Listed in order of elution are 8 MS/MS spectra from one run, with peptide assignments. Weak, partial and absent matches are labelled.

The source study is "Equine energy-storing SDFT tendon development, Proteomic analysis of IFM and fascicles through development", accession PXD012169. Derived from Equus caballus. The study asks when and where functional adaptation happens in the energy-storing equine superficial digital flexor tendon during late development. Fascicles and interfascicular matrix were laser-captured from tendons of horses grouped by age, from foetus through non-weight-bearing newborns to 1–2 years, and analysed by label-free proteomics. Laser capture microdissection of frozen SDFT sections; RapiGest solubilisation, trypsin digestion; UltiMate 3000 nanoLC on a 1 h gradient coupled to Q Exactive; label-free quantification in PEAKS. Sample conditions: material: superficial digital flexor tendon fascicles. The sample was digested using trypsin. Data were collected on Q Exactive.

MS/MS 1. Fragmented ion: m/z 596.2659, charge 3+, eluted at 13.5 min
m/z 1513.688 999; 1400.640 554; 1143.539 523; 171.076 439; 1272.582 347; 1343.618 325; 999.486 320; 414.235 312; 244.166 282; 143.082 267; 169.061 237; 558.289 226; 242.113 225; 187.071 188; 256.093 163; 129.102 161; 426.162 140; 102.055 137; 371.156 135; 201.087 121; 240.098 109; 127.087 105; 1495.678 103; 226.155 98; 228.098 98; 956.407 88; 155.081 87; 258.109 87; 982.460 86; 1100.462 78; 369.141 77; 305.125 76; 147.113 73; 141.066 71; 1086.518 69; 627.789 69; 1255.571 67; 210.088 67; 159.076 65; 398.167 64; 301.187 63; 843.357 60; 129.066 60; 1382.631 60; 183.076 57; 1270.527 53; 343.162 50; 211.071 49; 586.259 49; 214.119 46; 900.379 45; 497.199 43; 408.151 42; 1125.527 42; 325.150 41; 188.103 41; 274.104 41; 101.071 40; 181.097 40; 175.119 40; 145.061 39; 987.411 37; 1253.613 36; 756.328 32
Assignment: EGSP[+15.9949]GAEGSP[+15.9949]GRDGSP[+15.9949]GPK, 0.75
Labelled peaks: y16 at 1513.688; y15 at 1400.640; y12 at 1143.539; internal-P[+15.9949]G at 171.076; y13 at 1272.582; y14 at 1343.618; y10 at 999.486; y4 at 414.235; y2 at 244.166; internal-P[+15.9949]G-CO at 143.082; b2-H2O at 169.061; y6 at 558.289; internal-P[+15.9949]GA at 242.113; b2 at 187.071; b3-H2O at 256.093; y1-H2O at 129.102; b5-H2O at 426.162; a1 at 102.055; internal-P[+15.9949]GAE at 371.156; internal-SP[+15.9949] at 201.087; internal-GSP[+15.9949]-H2O at 240.098; internal-GP-CO at 127.087; y16-H2O at 1495.678; y2-H2O at 226.155; internal-GP at 155.081; internal-GSP[+15.9949] at 258.109; y10-NH3 at 982.460; b4-H2O at 369.141; y1 at 147.113; y11 at 1086.518; y13-H2O++ at 627.789; a2 at 159.076; y3 at 301.187; internal-GA at 129.066; y15-H2O at 1382.631; internal-SP[+15.9949]-H2O at 183.076; internal-P[+15.9949]GRDGS at 586.259; b6-H2O at 497.199; y12-H2O at 1125.527; b3 at 274.104; internal-GA-CO at 101.071; internal-GS at 145.061

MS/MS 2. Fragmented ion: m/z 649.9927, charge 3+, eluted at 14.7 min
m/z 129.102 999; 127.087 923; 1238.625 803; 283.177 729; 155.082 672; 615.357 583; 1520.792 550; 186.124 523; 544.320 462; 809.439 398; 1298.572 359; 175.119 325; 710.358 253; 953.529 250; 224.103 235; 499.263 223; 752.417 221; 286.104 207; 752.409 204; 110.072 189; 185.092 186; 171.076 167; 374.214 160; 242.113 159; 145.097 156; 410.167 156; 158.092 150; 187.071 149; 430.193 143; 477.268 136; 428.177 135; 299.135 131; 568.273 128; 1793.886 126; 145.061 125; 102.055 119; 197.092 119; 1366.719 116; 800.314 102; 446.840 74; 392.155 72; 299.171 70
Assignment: unknown

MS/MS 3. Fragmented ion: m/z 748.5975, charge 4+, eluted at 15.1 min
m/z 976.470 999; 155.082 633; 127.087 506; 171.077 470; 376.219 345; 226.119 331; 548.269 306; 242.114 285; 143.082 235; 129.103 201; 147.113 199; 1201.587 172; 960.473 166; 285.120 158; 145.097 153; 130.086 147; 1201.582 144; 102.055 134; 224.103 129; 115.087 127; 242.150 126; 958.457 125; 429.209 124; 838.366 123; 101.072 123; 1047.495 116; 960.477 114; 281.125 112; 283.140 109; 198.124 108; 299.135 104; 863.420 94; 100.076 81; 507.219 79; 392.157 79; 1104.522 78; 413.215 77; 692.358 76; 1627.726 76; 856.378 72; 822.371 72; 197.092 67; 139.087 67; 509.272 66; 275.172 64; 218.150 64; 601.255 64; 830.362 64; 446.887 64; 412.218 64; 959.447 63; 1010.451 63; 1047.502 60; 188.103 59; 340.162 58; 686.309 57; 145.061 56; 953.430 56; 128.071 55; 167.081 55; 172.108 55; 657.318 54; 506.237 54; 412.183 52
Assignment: no peptide assigned

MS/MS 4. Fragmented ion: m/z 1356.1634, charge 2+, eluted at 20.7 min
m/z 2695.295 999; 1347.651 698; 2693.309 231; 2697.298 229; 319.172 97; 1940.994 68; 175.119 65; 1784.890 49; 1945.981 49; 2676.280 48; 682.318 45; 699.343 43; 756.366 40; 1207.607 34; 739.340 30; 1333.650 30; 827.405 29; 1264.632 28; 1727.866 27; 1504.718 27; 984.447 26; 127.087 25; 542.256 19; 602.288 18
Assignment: QGPSGASGERGPP[+15.9949]GPVGPP[+15.9949]GLAGPPGESGR, 0.35
Labelled peaks: p-NH3++ at 1347.651; y3 at 319.172; y21 at 1940.994; y1 at 175.119; y20 at 1784.890; y7-NH3 at 682.318; y7 at 699.343; y8 at 756.366; y13 at 1207.607; y8-NH3 at 739.340; y9 at 827.405; y14 at 1264.632; y19 at 1727.866; b17 at 1504.718; b11 at 984.447; y6 at 602.288

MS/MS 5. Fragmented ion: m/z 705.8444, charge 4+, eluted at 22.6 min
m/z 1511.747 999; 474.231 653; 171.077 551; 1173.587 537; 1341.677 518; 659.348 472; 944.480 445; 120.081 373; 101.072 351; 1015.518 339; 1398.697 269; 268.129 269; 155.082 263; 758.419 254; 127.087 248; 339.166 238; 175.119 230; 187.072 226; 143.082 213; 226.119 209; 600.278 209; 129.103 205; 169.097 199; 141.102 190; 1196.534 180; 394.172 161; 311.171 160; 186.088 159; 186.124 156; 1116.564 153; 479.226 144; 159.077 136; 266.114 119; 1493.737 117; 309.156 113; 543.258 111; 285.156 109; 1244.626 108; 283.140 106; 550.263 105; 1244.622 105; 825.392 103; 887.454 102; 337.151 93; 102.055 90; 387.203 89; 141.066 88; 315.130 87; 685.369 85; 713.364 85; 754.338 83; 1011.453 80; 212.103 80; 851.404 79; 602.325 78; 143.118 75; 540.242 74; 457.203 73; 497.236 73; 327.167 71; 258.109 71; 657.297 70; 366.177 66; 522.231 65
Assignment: GEQGPAGPP[+15.9949]GFQGLP[+15.9949]GPAGTAGEVGKP[+15.9949]GER, 0.70
Labelled peaks: y16 at 1511.747; y4 at 474.231; internal-P[+15.9949]G at 171.077; y12 at 1173.587; y14 at 1341.677; y6 at 659.348; y9 at 944.480; immonium F at 120.081; immonium Q at 101.072; y10 at 1015.518; y15 at 1398.697; internal-GPP[+15.9949] at 268.129; internal-GP at 155.082; y7 at 758.419; internal-GP-CO at 127.087; internal-AGPP[+15.9949] at 339.166; y1 at 175.119; b2 at 187.072; internal-P[+15.9949]G-CO at 143.082; internal-GPA at 226.119; internal-PP[+15.9949]GFQG at 600.278; internal-PA at 169.097; internal-PA-CO at 141.102; b13 at 1196.534; internal-QG at 186.088; internal-GK at 186.124; y11 at 1116.564; a2 at 159.077; y16-H2O at 1493.737; internal-PP[+15.9949]GFQ at 543.258; internal-QGP at 283.140; y13 at 1244.622; y8 at 887.454; immonium E at 102.055; b3 at 315.130; b11 at 1011.453; y5 at 602.325; b6 at 540.242; y4-NH3 at 457.203; internal-P[+15.9949]GPAGT at 497.236; internal-PAGT at 327.167; internal-EQ at 258.109; b6-H2O at 522.231

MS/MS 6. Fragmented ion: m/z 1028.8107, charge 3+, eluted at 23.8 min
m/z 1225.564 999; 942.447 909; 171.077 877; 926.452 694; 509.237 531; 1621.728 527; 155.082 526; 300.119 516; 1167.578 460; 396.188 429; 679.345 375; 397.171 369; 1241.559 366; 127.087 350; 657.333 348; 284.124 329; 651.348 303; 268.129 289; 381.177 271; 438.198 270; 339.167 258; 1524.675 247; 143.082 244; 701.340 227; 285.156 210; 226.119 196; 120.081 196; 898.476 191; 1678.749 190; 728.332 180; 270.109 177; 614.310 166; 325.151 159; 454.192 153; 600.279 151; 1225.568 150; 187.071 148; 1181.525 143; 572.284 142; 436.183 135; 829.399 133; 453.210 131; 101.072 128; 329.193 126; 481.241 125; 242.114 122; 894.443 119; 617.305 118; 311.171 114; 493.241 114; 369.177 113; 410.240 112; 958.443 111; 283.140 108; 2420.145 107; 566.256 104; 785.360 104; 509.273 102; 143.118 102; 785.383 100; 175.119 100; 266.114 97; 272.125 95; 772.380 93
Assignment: GLP[+15.9949]GPP[+15.9949]GAP[+15.9949]GPQGFQGPPGEP[+15.9949]GEP[+15.9949]GASGPMGPR, 0.10 or GLP[+15.9949]GPP[+15.9949]GAP[+15.9949]GPQGFQGPP[+15.9949]GEPGEP[+15.9949]GASGPMGPR, 0.10 or GLP[+15.9949]GPP[+15.9949]GAP[+15.9949]GPQGFQGPP[+15.9949]GEP[+15.9949]GEPGASGPMGPR, 0.10
The doubt is over which residue is modified.
Labelled peaks for the leading candidate: y10 at 942.447; internal-P[+15.9949]GPP[+15.9949]GA at 509.237; y17 at 1621.728; internal-GEP[+15.9949] at 300.119; internal-P[+15.9949]GPQ at 396.188; b8 at 679.345; internal-PGEP[+15.9949] at 397.171; y13 at 1241.559; internal-PGE at 284.124; a8 at 651.348; internal-P[+15.9949]GP at 268.129; internal-P[+15.9949]GPP[+15.9949] at 381.177; internal-P[+15.9949]GPP[+15.9949]G at 438.198; internal-PP[+15.9949]GA at 339.167; y16 at 1524.675; y7 at 701.340; immonium F at 120.081; y18 at 1678.749; y6 at 614.310; internal-GPP[+15.9949]G at 325.151; internal-PGEP[+15.9949]G at 454.192; internal-P[+15.9949]GPQGF at 600.279; y9 at 829.399; internal-P[+15.9949]GPQG at 453.210; immonium Q at 101.072; y3 at 329.193; internal-P[+15.9949]GA at 242.114; internal-GPQ at 283.140; a2 at 143.118; y1 at 175.119; internal-PGE-H2O at 266.114; y8 at 772.380

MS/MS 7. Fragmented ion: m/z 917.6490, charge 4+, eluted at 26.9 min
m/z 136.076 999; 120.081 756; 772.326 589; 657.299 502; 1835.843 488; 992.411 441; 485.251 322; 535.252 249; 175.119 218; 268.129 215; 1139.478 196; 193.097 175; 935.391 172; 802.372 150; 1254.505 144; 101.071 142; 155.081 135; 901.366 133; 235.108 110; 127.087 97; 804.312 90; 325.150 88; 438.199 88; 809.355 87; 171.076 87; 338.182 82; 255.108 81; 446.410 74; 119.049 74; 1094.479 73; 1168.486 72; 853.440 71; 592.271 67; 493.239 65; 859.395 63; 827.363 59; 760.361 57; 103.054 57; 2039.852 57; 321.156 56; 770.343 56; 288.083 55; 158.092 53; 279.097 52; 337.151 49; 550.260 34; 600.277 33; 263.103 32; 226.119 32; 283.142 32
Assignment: GSQGSQGPAGPP[+15.9949]GP[+15.9949]P[+15.9949]GPPGP[+15.9949]PGPSGGGYDFGYDGDFYR, 0.05 or GSQGSQGPAGP[+15.9949]PGP[+15.9949]P[+15.9949]GPPGPP[+15.9949]GPSGGGYDFGYDGDFYR, 0.05 or GSQGSQGPAGP[+15.9949]PGPP[+15.9949]GPP[+15.9949]GP[+15.9949]PGPSGGGYDFGYDGDFYR, 0.05 or GSQGSQGPAGP[+15.9949]PGP[+15.9949]P[+15.9949]GPP[+15.9949]GPPGPSGGGYDFGYDGDFYR, 0.05
The doubt is over which residue is modified.
Labelled peaks for the leading candidate: immonium Y at 136.076; immonium F at 120.081; y6 at 772.326; y5 at 657.299; y8 at 992.411; y3 at 485.251; internal-P[+15.9949]P[+15.9949]GPPG at 535.252; y1 at 175.119; internal-GPP[+15.9949] at 268.129; y9 at 1139.478; y7 at 935.391; y10 at 1254.505; immonium Q at 101.071; internal-GP at 155.081; internal-DF-CO at 235.108; internal-GP-CO at 127.087; internal-GPP[+15.9949]G at 325.150; b10-H2O at 809.355; internal-P[+15.9949]G at 171.076; y2 at 338.182; b3-H2O at 255.108; b13 at 1094.479; internal-PAGPP[+15.9949]G at 493.239; b10 at 827.363; y19 at 2039.852; y2-NH3 at 321.156; b9 at 770.343; internal-DGD at 288.083; y1-NH3 at 158.092; internal-YD at 279.097; y4 at 600.277; internal-DF at 263.103; internal-GPA at 226.119; internal-QGP at 283.142

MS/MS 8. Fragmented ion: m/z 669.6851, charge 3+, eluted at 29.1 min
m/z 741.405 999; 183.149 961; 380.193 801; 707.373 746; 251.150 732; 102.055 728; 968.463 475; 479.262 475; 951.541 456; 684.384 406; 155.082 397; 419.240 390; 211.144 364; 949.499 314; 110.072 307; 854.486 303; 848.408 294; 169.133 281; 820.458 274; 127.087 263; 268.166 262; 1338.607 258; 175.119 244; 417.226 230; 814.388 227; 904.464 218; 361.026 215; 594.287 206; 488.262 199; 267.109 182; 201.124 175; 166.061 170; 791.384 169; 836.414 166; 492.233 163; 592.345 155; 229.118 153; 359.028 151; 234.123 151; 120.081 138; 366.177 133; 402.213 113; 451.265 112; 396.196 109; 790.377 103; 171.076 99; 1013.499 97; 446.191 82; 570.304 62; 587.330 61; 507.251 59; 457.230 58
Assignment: IHEVLDLEPLGP[+15.9949]VC[+57.0215]PFR, 0.75
Labelled peaks: b3 at 380.193; b6 at 707.373; b2 at 251.150; immonium E at 102.055; b4 at 479.262; y3 at 419.240; b8 at 949.499; immonium H at 110.072; y7 at 848.408; b7 at 820.458; internal-PLG at 268.166; y1 at 175.119; y6 at 791.384; b5 at 592.345; immonium F at 120.081; internal-HEV at 366.177; y3-NH3 at 402.213; a4 at 451.265; y6++ at 396.196; internal-EVLD at 457.230